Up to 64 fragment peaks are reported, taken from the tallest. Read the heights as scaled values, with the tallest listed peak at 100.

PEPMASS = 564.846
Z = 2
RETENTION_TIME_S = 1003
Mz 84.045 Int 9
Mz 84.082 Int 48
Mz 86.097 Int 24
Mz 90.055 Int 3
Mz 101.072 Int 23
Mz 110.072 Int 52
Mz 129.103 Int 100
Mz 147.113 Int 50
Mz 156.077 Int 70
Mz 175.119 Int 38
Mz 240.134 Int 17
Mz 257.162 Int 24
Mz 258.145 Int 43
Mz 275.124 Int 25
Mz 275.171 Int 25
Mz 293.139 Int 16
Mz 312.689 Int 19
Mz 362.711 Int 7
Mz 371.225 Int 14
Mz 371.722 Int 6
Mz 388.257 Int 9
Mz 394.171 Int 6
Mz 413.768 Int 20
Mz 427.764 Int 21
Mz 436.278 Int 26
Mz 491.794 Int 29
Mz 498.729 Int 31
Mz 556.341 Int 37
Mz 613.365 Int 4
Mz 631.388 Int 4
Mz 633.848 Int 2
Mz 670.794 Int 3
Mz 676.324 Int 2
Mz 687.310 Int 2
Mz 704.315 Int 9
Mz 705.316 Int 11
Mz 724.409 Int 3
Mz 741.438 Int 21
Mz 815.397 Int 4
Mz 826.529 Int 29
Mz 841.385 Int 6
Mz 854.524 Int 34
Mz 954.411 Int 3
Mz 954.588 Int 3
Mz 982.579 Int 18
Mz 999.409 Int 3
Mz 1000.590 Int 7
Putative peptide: KLRQSQIQK, probability 50%; else KLRQSQLQK, probability 50%
Observed mass: 1127.677 Da
Labelled peaks (best match): 147.113 is y1, 275.171 is y2, 388.257 is y3, 1000.590 is y8, 741.438 is b6, 371.225 is b6++, 854.524 is b7, 427.764 is b7++, 982.579 is b8, 491.794 is b8++, 129.103 is y1-H2O, 257.162 is y2-H2O, 258.145 is y2-NH3, 724.409 is b6-NH3, 362.711 is b6-NH3++, 826.529 is a7, 954.588 is a8, 556.341 is p-NH3++, 84.045 is imm Q-NH3, 84.082 is imm K-NH3, 86.097 is imm L/I, 101.072 is imm Q

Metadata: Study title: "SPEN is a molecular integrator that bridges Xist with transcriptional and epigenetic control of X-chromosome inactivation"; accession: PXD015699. The origin of the sample is Mus musculus. Conditions of this sample: material: nuclear extract; extract: GFP-trap immunoprecipitate. Digest: trypsin. The spectra come from Q Exactive HF-X, and fragmentation was by HCD.